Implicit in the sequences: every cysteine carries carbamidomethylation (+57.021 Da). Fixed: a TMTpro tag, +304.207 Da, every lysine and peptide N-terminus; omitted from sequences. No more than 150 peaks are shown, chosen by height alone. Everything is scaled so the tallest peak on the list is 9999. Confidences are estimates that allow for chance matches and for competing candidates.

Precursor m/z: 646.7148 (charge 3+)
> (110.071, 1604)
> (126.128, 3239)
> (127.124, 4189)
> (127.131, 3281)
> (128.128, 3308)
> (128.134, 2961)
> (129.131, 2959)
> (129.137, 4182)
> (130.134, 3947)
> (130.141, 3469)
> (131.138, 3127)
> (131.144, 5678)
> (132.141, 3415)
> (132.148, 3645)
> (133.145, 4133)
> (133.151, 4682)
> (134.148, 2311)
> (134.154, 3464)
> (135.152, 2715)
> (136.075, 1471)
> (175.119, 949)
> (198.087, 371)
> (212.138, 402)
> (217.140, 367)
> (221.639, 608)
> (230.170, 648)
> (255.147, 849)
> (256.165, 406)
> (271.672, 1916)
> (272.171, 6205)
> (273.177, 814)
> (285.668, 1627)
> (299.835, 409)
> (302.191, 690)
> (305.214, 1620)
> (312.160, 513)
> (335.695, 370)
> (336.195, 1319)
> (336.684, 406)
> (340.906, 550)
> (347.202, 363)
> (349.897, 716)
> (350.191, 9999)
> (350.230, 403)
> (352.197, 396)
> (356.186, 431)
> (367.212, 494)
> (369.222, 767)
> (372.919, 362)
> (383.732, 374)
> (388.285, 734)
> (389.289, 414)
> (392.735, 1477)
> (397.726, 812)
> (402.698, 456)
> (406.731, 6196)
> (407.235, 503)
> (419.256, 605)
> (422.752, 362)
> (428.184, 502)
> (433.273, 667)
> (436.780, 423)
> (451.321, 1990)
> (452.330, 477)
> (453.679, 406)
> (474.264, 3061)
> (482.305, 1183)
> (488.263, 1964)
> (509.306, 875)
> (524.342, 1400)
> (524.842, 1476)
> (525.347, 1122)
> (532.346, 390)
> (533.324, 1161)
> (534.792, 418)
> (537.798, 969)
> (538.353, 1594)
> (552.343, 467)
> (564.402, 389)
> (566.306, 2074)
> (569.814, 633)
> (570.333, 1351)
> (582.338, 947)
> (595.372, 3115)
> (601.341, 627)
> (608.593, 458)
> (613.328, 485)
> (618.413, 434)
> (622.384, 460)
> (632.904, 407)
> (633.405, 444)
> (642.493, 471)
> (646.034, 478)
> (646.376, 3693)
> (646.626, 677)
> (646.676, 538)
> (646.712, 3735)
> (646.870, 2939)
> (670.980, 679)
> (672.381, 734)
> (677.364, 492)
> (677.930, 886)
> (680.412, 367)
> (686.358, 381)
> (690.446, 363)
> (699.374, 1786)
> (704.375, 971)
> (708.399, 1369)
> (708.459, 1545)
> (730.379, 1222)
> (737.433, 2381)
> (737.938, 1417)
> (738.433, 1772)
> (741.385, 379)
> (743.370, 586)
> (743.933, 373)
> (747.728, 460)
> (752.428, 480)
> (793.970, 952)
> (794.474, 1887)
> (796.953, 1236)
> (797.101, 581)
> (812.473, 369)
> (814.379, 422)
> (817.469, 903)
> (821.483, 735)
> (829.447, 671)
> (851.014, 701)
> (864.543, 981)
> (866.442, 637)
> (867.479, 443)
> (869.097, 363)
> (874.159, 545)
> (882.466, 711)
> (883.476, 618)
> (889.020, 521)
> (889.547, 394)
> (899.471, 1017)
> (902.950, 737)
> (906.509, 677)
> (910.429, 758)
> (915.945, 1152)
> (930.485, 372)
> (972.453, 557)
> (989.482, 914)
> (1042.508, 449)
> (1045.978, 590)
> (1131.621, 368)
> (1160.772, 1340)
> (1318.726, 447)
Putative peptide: QHQ(deam)LYVGVLGSK
P(correct): 0.99
PTMs: deamidation on Q3 | Precursor mass error: -0.3 ppm | Explained intensity: 57% | Backbone bonds with an ion: 11 of 11 | Organism: Homo sapiens | Precursor neutral mass: 1937.123 Da
Peak labels: 350.19 is b3^2; 406.73 is b4^2; 131.14 is reporter; 133.15 is reporter; 127.12 is reporter; 129.14 is reporter; 133.15 is reporter; 130.13 is reporter; 646.71 is parent^3; 132.15 is reporter; 130.14 is reporter; 134.15 is reporter; 132.14 is reporter; 128.13 is reporter; 127.13 is reporter; 126.13 is reporter; 131.14 is reporter; 595.37 is y3; 128.13 is reporter; 129.13 is reporter; 135.15 is reporter; 134.15 is reporter; 566.31 is b7^2; 451.32 is y1; 488.26 is b5^2; 699.37 is b3; 285.67 is b2^2; 305.21 is whole tag; 110.07 is H immonium; 538.35 is y2; 708.46 is y4; 136.08 is Y immonium; 570.33 is b2; 482.31 is y7^2; 864.54 is y6; 537.80 is b6^2; 397.73 is b4-H2O^2; 672.38 is b9^2; 433.27 is b1; 407.24 is b4^2+i; 256.17 is VGV internal; 812.47 is b4; 1131.62 is b7; 690.45 is y4-H2O

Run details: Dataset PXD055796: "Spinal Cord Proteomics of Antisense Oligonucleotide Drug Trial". Sample organism: Homo sapiens. Experimental condition: run type: fraction series; material: spinal cord tissue; extract: high-pH reversed-phase peptide fraction; fraction: 06. Digested with trypsin. Instrument = Orbitrap Astral; fragmentation = HCD.